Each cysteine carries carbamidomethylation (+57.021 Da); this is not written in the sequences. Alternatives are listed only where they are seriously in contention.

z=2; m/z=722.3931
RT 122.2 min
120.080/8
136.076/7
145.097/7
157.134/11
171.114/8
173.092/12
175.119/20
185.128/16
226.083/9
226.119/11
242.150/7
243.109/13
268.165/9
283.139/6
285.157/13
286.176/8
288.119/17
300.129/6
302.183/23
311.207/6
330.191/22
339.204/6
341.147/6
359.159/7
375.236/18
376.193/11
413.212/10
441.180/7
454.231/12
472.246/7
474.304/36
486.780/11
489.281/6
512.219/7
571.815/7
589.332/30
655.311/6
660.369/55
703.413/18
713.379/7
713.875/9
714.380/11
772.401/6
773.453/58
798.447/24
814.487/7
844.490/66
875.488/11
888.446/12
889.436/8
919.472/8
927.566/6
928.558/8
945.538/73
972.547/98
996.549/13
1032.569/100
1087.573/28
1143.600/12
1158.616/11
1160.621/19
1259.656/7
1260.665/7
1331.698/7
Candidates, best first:
* IATADPTATLLSNR (confident, 99%)
Mods: none | Elemental formula: C61H106N18O22 | Error: -0.9 ppm | Intensity explained: 31% | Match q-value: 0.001 | Source protein: Malonyl CoA-acyl carrier protein transacylase (fabD, P9WNG5) | Protein's organism: Mycobacterium tuberculosis | Precursor neutral mass: 1442.772 Da | Specificity: one end was not made by the enzyme
Fragment matches: [(175.119, "y1"), (376.193, "y3"), (489.281, "y4"), (703.413, "y6"), (875.488, "y8"), (972.547, "y9"), (486.780, "y9(2+)"), (1087.573, "y10"), (1158.616, "y11"), (1259.656, "y12"), (185.128, "b2"), (286.176, "b3"), (472.246, "b5"), (268.165, "b3-H2O"), (339.204, "b4-H2O"), (454.231, "b5-H2O"), (157.134, "a2"), (713.379, "prec-H2O(2+)"), (713.875, "prec-NH3(2+)"), (288.119, "int. TAD"), (359.159, "int. ATAD"), (714.380, "prec-NH3(2+) iso1"), (1260.665, "y12 iso1")]

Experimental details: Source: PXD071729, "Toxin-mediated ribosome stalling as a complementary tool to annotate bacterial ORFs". Species: Mycobacterium tuberculosis H37Rv. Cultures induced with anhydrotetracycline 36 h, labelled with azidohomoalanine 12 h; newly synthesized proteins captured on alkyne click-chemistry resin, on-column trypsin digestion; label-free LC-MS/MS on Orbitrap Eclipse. Protease used: trypsin. Instrument | Orbitrap Eclipse.